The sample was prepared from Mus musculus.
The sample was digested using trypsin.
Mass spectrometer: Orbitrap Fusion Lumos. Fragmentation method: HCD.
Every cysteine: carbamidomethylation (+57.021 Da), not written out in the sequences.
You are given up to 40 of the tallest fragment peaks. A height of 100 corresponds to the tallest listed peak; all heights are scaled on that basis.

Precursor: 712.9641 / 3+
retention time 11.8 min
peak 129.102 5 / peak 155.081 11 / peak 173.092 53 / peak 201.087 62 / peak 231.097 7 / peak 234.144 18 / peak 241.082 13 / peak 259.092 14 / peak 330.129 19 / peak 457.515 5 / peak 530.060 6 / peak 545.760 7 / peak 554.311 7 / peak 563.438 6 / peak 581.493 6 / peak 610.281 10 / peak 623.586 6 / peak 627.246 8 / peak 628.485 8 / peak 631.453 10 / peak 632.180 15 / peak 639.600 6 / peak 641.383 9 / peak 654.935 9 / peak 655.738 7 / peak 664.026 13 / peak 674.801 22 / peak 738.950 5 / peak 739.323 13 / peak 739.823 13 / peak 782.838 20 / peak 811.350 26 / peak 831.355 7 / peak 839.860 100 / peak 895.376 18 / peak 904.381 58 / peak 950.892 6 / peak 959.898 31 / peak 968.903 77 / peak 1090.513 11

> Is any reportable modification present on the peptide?
None.

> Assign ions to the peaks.
839.860	y16^2+
968.903	y18^2+
201.087	b2
904.381	y17^2+
173.092	a2
959.898	y18-H2O^2+
811.350	y15^2+
674.801	y12^2+
782.838	y14^2+
330.129	b3
895.376	y17-H2O^2+
234.144	y2
259.092	internal-EE
739.823	y13^2+ isotope
739.323	y13^2+
241.082	internal-EE-H2O
1090.513	y10
610.281	y11^2+
831.355	y16-NH3^2+
231.097	internal-EE-CO
545.760	y10^2+
129.102	y1-H2O

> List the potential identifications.
AEEEGGSEEEGSDRSPQESK
Match probability: 99%
Alternative assignments: -

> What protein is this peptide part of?
Neurofilament medium polypeptide (Nefm, P08553), residues 709 to 728.

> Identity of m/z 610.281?
That peak, m/z 610.281, is y11^2+: the last 11 residues (EGSDRSPQESK), charge 2+.

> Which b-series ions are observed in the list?
b2 and b3.